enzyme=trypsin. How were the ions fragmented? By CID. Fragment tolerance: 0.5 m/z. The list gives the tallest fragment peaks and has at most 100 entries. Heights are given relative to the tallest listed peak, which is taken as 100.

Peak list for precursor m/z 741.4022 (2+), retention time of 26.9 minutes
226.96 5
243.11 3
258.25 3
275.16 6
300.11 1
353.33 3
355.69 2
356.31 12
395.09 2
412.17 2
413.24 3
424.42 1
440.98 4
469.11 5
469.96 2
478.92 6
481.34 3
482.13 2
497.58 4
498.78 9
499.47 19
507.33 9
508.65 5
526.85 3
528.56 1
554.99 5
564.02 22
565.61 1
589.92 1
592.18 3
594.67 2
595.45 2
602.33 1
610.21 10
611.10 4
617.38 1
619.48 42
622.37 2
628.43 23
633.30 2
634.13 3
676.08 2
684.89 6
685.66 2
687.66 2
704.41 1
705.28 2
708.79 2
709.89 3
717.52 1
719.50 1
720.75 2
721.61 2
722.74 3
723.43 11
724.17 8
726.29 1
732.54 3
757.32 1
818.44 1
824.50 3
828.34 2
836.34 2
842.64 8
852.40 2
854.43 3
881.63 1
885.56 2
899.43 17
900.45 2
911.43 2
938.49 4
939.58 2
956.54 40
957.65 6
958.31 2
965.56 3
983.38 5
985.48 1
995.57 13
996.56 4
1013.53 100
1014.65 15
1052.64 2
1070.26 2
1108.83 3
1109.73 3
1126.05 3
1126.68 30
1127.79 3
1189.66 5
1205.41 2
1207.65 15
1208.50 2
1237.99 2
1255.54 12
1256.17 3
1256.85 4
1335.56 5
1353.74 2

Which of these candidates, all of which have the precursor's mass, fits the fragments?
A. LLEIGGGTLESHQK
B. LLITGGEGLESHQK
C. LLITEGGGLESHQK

A fits best. b and y ions with a match: 22 for A, 15 for B and 13 for C.

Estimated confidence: 99%
Assignments:
275.16	y2
499.47	y4
628.43	y5
842.64	y7
899.43	y8
956.54	y9
478.92	y9++
1013.53	y10
507.33	y10++
1126.68	y11
564.02	y11++
1255.54	y12
684.89	y13++
356.31	b3
854.43	b9
983.38	b10
1207.65	b12
1335.56	b13
258.25	y2-NH3
481.34	y4-H2O
610.21	y5-H2O
824.50	y7-H2O
938.49	y9-H2O
995.57	y10-H2O
1109.73	y11-NH3
619.48	y12-H2O++
965.56	b10-H2O
1189.66	b12-H2O
723.43	b8-H2O or y6-H2O
732.54	p-H2O++
611.10	y5-H2O isotope
900.45	y8 isotope
939.58	y9-H2O isotope
957.65	y9 isotope
1014.65	y10 isotope
1127.79	y11 isotope
1208.50	b12 isotope